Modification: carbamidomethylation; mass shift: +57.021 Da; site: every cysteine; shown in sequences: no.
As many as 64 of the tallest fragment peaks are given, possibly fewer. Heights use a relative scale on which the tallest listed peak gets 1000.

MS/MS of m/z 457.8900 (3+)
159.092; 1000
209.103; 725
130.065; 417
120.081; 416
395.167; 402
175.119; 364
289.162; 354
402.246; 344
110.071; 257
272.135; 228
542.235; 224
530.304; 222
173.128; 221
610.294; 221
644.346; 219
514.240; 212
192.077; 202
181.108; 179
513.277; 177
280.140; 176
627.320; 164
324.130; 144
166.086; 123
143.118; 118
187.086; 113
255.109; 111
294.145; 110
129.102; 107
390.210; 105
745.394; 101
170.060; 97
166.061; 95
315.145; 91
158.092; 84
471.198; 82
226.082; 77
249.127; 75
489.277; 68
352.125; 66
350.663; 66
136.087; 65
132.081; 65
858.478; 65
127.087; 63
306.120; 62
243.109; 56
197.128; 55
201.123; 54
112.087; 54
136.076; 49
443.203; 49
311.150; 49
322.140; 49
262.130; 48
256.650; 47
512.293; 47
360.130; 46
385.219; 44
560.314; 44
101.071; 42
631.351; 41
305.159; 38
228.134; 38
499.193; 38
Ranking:
1. AHADFWNQLNR 0.99
Modifications: none
Formula: C61H86N20O17
Theoretical neutral mass: 1370.6480 Da
Precursor mass error: +0.1 ppm
Bond coverage: 9 of 10
From protein: Uncharacterized protein (O3P69_013675, A0AAW0SPC9)
Location: 185-195
Neutral mass: 1370.648 Da
Peaks accounted for:
159.092; 1000 [imm(W)]
209.103; 725 [b2]
130.065; 417 [?]
120.081; 416 [imm(F)]
395.167; 402 [b4]
175.119; 364 [y1]
289.162; 354 [y2]
402.246; 344 [y3]
110.071; 257 [imm(H)]
272.135; 228 [y2-NH3]
542.235; 224 [b5]
530.304; 222 [y4]
173.128; 221 [?]
610.294; 221 [?]
644.346; 219 [y5]
514.240; 212 [a5]
192.077; 202 [?]
181.108; 179 [a2]
513.277; 177 [y4-NH3]
280.140; 176 [b3]
627.320; 164 [y5-NH3]
324.130; 144 [internal HAD]
166.086; 123 [?]
143.118; 118 [?]
187.086; 113 [?]
255.109; 111 [?]
294.145; 110 [?]
129.102; 107 [?]
390.210; 105 [?]
745.394; 101 [?]
170.060; 97 [?]
166.061; 95 [?]
315.145; 91 [?]
158.092; 84 [y1-NH3]
471.198; 82 [internal HADF]
226.082; 77 [?]
249.127; 75 [?]
489.277; 68 [?]
352.125; 66 [?]
350.663; 66 [?]
136.087; 65 [?]
132.081; 65 [?]
858.478; 65 [?]
127.087; 63 [?]
306.120; 62 [?]
243.109; 56 [internal NQ]
197.128; 55 [?]
201.123; 54 [?]
112.087; 54 [imm(R-NH3)]
136.076; 49 [?]
443.203; 49 [?]
311.150; 49 [?]
322.140; 49 [?]
262.130; 48 [b3-H2O]
256.650; 47 [?]
512.293; 47 [y4-H2O]
360.130; 46 [?]
385.219; 44 [y3-NH3]
560.314; 44 [?]
101.071; 42 [imm(Q)]
631.351; 41 [?]
305.159; 38 [?]
228.134; 38 [internal LN]
499.193; 38 [?]

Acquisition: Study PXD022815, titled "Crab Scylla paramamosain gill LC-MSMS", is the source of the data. The biological material was derived from Scylla paramamosain. Proteolysis: trypsin. Instrument: Orbitrap Fusion Lumos; fragmentation: HCD.